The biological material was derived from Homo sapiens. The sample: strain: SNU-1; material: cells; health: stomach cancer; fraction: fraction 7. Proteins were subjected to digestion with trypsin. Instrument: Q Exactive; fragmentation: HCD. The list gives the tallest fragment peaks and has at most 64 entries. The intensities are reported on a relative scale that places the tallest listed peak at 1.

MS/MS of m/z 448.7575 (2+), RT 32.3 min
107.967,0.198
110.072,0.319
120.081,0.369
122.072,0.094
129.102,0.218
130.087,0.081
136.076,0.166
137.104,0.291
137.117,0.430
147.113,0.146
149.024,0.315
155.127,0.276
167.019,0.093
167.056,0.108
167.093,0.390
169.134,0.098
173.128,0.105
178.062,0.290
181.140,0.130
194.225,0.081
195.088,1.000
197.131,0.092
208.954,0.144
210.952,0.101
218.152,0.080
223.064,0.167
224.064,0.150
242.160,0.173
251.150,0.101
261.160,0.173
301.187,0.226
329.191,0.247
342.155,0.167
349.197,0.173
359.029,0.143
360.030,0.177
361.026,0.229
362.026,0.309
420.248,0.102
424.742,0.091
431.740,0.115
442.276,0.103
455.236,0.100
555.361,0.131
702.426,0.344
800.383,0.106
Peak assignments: 110.072 [imm. H] | 120.081 [imm. F] | 137.117 [y1-H2O] | 155.127 [y1] | 167.093 [a2] | 195.088 [b2] | 242.160 [y2] | 261.160 [internal-FL] | 329.191 [y3] | 342.155 [b3] | 420.248 [y7++] | 442.276 [y4] | 455.236 [b4] | 555.361 [y5] | 702.426 [y6]
Proposed peptides:
1. GHFLLSSK(+8.01) 0.99
Modified residues: a heavy SILAC label on K8
Precursor error: -0.3 ppm
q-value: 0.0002
Protein match: E3 ubiquitin-protein ligase TRIM21 (TRIM21, P19474)
Residues the ladder does not order: none